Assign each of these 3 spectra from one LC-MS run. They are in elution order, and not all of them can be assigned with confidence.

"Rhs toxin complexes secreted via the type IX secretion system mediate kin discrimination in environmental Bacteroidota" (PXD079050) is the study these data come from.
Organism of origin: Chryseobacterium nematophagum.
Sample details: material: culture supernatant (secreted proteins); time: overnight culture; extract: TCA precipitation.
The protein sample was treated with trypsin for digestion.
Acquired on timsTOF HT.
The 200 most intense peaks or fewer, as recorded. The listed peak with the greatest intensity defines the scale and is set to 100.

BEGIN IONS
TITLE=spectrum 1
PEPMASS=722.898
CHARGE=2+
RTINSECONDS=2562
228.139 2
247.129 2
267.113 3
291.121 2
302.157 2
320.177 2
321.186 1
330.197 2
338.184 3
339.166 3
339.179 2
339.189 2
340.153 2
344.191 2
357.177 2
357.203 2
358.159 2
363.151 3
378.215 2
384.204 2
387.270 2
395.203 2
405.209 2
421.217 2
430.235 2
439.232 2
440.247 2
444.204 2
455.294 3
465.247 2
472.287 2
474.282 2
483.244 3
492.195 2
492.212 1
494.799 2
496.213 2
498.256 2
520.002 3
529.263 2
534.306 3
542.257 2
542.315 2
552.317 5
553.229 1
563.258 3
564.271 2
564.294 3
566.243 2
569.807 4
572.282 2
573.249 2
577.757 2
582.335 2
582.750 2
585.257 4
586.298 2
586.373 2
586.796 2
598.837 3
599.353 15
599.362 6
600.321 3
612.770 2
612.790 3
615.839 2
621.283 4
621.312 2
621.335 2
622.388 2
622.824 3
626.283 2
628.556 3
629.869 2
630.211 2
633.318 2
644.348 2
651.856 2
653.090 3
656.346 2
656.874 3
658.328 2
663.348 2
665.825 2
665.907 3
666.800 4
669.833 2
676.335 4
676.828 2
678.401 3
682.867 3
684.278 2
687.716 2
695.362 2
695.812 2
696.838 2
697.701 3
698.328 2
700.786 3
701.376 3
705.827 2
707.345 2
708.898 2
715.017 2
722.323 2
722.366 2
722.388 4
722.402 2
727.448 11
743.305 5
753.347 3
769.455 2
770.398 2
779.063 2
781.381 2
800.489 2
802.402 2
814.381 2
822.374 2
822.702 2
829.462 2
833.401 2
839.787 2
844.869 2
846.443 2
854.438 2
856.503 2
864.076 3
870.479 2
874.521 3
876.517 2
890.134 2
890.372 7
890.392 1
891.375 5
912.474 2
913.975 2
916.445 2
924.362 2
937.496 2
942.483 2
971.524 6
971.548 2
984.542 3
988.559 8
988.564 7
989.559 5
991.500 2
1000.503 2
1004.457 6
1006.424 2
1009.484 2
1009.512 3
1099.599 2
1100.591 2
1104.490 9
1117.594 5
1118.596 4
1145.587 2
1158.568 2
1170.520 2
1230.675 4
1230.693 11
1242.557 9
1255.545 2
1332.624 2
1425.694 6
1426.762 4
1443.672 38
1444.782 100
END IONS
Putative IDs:
1. DVLQ[Deamidated]NFKPDVIR | strong, 90%
Chemical formula: C65H105N17O20; Calculated mass: 1443.7722 Da; Backbone bonds with an ion: 7 of 11; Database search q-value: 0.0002
Fragment assignments: 387.27 -> y3; 582.34 -> y5-NH3; 599.35 -> y5; 615.84 -> y10^2; 656.87 -> y11-NH3^2; 727.45 -> y6; 846.44 -> b7; 856.50 -> y7-H2O; 874.52 -> y7; 971.52 -> y8-NH3; 988.56 -> y8; 989.56 -> y8 13C; 1099.60 -> y9-H2O; 1117.59 -> y9; 1118.60 -> y9 13C; 1230.68 -> y10; 1444.78 -> p

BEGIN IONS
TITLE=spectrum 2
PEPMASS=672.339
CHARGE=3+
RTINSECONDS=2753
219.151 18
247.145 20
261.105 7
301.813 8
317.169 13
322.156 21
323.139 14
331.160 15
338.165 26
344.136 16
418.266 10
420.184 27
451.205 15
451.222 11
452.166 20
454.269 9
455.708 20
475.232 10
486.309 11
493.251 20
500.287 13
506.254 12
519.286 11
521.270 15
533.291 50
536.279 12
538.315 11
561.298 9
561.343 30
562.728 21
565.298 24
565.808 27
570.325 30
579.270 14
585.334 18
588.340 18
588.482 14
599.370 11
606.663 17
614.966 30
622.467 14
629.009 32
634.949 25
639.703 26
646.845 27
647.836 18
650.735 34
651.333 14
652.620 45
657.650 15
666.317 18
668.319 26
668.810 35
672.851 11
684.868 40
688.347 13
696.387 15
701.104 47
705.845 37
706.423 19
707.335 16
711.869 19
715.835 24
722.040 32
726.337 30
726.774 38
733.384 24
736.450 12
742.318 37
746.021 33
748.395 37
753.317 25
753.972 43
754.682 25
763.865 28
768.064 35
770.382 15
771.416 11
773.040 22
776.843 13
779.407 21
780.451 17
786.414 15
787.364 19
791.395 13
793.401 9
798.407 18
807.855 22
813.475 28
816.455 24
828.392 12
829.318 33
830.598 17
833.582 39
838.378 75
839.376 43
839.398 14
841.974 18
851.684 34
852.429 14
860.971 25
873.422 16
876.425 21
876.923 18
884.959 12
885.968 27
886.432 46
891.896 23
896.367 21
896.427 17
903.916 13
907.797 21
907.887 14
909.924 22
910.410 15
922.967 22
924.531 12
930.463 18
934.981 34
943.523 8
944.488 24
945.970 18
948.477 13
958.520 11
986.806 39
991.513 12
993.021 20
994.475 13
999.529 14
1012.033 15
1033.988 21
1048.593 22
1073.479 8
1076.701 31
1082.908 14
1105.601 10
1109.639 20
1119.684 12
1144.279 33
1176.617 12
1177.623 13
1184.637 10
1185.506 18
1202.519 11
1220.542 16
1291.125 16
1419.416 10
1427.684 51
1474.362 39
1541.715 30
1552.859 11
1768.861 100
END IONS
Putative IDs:
1. FVLEVPKEYAPYQ[Deamidated]GMSR | strong, 90%
Chemical formula: C93H139N21O27S; Calculated mass: 2013.9870 Da; Backbone bonds with an ion: 9 of 16
Fragment assignments: 219.15 -> a2; 247.15 -> b2; 420.18 -> y7^2; 455.71 -> y8^2; 570.33 -> b5-H2O; 588.34 -> b5; 742.32 -> y6; 763.87 -> y13^2; 828.39 -> y14^2; 876.43 -> y15-NH3^2; 876.92 -> y15-NH3^2 13C; 910.41 -> y8; 924.53 -> b8-H2O; 1073.48 -> y9; 1105.60 -> b9; 1176.62 -> b10; 1177.62 -> b10 13C; 1202.52 -> y10; 1768.86 -> y15

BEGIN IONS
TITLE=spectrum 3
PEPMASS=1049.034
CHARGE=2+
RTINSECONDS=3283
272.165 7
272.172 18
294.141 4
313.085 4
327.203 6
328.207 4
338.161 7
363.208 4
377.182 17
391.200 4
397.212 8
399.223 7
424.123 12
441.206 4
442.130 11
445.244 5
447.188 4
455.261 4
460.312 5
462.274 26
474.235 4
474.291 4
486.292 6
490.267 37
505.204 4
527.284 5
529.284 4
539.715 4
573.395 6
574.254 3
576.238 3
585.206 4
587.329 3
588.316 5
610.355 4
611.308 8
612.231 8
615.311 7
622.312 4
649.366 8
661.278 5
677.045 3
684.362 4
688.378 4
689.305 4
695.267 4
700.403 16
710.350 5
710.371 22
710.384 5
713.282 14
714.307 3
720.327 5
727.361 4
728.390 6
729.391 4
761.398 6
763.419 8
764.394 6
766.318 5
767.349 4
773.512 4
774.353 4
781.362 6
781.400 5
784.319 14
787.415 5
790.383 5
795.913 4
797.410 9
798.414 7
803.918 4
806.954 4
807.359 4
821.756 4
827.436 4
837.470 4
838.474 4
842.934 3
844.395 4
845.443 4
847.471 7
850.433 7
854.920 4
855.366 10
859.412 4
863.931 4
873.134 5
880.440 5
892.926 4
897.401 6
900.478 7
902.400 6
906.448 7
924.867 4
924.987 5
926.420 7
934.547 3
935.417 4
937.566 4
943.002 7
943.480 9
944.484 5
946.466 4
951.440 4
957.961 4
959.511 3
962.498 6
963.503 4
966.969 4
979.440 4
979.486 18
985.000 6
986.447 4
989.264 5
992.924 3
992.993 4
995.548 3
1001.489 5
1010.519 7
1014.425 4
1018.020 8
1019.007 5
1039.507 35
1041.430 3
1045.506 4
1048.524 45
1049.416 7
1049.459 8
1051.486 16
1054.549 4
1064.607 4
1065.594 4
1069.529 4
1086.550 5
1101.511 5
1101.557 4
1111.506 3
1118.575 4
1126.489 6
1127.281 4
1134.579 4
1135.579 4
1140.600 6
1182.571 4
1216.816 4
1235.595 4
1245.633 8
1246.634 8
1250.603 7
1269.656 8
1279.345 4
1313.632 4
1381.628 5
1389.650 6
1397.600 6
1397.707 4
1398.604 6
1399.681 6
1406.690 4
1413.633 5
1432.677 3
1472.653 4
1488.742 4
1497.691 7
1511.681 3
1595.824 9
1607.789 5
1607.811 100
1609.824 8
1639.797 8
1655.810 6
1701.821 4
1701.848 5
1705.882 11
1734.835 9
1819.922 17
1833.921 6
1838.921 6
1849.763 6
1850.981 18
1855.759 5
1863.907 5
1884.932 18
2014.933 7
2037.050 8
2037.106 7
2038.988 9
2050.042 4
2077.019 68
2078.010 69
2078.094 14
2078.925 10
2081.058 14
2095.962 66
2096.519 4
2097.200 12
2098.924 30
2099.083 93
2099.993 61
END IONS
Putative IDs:
1. IYGGVPIFDGVQ[Deamidated]SNYTIPR | moderate, 75%
2. IYGGVPIFDGVQSN[Deamidated]YTIPR | very weak, 25%
Fragment assignments for the leading candidate: 272.17 -> y2; 391.20 -> b4; 462.27 -> a5; 490.27 -> b5; 649.37 -> y5; 700.40 -> b7; 847.47 -> b8; 962.50 -> b9; 963.50 -> b9 13C; 979.49 -> y8; 1250.60 -> y11; 1607.81 -> y14